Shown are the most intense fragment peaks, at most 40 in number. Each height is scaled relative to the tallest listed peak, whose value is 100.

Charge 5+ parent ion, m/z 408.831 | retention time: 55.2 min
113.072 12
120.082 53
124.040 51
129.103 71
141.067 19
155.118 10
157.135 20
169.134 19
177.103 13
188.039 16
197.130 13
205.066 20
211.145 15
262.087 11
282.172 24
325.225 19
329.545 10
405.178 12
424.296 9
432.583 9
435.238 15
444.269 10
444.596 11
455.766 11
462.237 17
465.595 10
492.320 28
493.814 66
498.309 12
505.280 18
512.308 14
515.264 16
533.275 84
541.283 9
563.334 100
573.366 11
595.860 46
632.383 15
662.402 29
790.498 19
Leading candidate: KFGEAIGM(ox)GFPVKVPYRK - 0.90
Modified residues: oxidation on M8
Chemical formula: C96H150N24O23S
Calculated monoisotopic mass: 2039.1026 Da
Explained intensity: 69%
Protein: General transcription factor II-I (GTF2I, P78347)
Position in protein: 879-896
Organism: Homo sapiens
Residues the ladder does not order: K1-E4, G7-M8, G9-F10, P11-V12, P15-K18
Annotation: 563.334 = y4, 533.275 = b5, 129.103 = y1-18, 493.814 = y8(2+), 120.082 = F immonium, 595.860 = y10(2+), 662.402 = y5, 282.172 = y4(2+), 205.066 = internal-GM(ox), 169.134 = internal-PV-28, 790.498 = y6, 325.225 = internal-PVK, 505.280 = a5, 462.237 = b4, 515.264 = b5-18, 197.130 = internal-PV, 405.178 = internal-FGEA, 262.087 = internal-GM(ox)G, 329.545 = y8(3+), 465.595 = y12(3+), 424.296 = internal-PVKV

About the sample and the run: The material is from Homo sapiens. Experimental condition: extract: whole proteome; method: triplex SILAC (light/medium/heavy), basic reversed-phase fractionation, Q Exactive; silac mix: light DMSO, medium lenalidomide 1 uM, heavy lenalidomide 10 uM; fraction: 24. Digestion enzyme: trypsin. Fragmentation: HCD.